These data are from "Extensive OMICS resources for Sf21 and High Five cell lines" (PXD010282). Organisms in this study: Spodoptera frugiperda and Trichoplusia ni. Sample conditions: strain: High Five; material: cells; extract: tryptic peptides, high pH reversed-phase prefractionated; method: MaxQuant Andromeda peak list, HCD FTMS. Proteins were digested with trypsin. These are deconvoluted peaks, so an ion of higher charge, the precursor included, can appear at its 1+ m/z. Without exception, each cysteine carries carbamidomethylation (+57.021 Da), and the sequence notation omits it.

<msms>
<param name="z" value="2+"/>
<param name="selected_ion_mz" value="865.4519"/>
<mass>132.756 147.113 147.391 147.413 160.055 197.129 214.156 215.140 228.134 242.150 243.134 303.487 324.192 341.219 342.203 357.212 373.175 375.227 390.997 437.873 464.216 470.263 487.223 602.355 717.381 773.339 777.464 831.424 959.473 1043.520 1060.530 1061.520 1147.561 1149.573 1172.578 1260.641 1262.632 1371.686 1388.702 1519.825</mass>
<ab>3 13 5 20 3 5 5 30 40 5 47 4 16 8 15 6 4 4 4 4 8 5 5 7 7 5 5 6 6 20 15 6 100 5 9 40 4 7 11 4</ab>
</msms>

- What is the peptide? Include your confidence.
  {"ELVQISTQNDQVEVK": 0.99}

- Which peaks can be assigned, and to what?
  147.113 y1
375.227 y3
602.355 y5
717.381 y6
831.424 y7
959.473 y8
1060.530 y9
1147.561 y10
1260.641 y11
1388.702 y12
243.134 b2
342.203 b3
470.263 b4
357.212 y3-H2O
1371.686 y12-NH3
324.192 b3-H2O
215.140 a2
214.156 int. QI-CO
228.134 int. VQ
242.150 int. QI
341.219 int. LVQ